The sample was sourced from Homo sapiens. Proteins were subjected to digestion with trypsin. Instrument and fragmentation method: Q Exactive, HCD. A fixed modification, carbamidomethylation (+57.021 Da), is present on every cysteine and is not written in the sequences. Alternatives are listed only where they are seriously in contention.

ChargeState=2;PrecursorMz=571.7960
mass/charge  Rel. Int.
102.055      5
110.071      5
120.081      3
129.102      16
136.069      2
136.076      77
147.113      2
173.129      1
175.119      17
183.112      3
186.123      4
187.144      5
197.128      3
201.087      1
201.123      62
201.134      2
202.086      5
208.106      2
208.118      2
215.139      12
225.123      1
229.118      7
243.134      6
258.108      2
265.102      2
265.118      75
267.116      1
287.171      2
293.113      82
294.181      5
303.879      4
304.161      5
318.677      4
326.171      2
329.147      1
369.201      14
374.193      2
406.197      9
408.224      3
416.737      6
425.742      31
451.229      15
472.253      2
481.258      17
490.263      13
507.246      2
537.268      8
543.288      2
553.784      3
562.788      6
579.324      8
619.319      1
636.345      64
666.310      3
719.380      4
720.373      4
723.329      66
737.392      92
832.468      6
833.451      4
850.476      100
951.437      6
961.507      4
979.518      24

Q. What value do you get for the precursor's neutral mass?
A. That works out to 1141.577 Da: (m/z − 1.00728) × 2.

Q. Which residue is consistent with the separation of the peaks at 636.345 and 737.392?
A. The gap is 101.047, which matches threonine (T), residue mass 101.048.

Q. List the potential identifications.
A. YELTGKFER
P(correct): 99%

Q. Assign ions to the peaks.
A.
ion	m/z
immonium E	102.055
immonium F	120.081
immonium Y	136.076
y(1)	175.119
int GK	186.123
int LT-CO	187.144
int LT-H2O	197.128
int LT	215.139
int EL-H2O	225.123
int EL	243.134
a(2)	265.118
int TGK	287.171
b(2)	293.113
y(2)	304.161
y(5)++	318.677
y(6)++	369.201
b(3)	406.197
y(7)-H2O++	416.737
y(7)++	425.742
y(3)	451.229
y(8)-H2O++	481.258
y(8)++	490.263
b(4)	507.246
parent-H2O++	562.788
y(4)	579.324
y(5)-NH3	619.319
y(5)	636.345
y(6)-H2O	719.380
y(6)-NH3	720.373
y(6)	737.392
y(7)-H2O	832.468
y(7)-NH3	833.451
y(7)	850.476
b(8)-NH3	951.437
y(8)-H2O	961.507
y(8)	979.518

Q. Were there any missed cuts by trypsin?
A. Number missed: 1, directly after K6.

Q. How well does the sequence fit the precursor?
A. Calculation gives m/z 571.7957, hence an error of +0.6 ppm.

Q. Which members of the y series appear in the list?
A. y1, y2, y3, y4, y5, y6, y7 and y8.

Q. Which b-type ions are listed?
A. b2, b3 and b4.